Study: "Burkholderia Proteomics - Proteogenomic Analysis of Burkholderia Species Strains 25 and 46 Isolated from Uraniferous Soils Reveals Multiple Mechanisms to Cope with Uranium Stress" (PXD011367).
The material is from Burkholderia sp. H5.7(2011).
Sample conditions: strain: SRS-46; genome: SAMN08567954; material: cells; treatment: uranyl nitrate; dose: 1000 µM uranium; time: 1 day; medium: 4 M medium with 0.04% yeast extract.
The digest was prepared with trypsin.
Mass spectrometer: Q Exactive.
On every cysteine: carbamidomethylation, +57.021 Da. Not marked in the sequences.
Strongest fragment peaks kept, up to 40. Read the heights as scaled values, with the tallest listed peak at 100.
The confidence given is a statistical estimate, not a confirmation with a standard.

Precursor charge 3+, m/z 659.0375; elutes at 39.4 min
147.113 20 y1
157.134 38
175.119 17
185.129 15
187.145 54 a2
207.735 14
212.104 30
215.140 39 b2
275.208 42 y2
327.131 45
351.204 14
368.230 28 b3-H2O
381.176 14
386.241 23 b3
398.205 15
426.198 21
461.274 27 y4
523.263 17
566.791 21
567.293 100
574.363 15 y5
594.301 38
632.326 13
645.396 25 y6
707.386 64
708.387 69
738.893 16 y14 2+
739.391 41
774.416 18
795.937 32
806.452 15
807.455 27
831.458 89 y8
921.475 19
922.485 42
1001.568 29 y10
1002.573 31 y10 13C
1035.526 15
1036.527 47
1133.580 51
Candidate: ITK(+43.01)ITLNM(+15.99)GLGEAIADKK
Est. probability: 90%
Chemical formula: C85H151N23O28S; Theoretical neutral mass: 1974.0820 Da; Mass error: +4.4 ppm; Bond coverage: 10 of 17; Order not shown by the fragments: I1-T2, T5-M8, G9-L10, G11-E12, A15-D16